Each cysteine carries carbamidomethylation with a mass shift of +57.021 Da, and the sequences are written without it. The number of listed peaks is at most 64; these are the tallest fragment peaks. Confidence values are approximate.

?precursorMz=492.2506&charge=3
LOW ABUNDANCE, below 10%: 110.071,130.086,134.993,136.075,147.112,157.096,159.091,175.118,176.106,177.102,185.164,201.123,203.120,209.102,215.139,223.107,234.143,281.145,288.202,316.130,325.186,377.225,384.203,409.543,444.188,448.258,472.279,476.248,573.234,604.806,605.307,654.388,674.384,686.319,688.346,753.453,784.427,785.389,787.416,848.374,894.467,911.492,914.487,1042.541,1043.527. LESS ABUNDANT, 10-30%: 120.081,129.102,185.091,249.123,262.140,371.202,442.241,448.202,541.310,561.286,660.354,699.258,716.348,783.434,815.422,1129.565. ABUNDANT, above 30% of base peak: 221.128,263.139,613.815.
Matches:
- TFPSMQELVAHSK [99%]
Mods: none
Calculated mass: 1473.7286 Da
Share of listed intensity explained: 54%
Cleavages seen: 11 of 12
Taxon: Homo sapiens
Observed mass: 1473.730 Da
Peak annotations:
imm(H)	110.071
imm(F)	120.081
y1-H2O	129.102
y1-NH3	130.086
y1	147.112
PS-CO internal	157.096
y3-H2O^2	177.102
PS internal	185.091
AH internal	209.102
a2	221.128
y2	234.143
b2	249.123
PSM internal	316.130
y3	371.202
y11^3	409.543
y4	442.241
PSMQ internal	444.188
y5	541.310
PSMQE internal	573.234
y11-H2O^2	604.806
y11-NH3^2	605.307
y11^2	613.815
y6	654.388
PSMQEL internal	686.319
y7	783.434
y8-NH3	894.467
y8	911.492
y9	1042.541
y10	1129.565

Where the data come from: Species of origin: Homo sapiens. Fragmentation mode: HCD.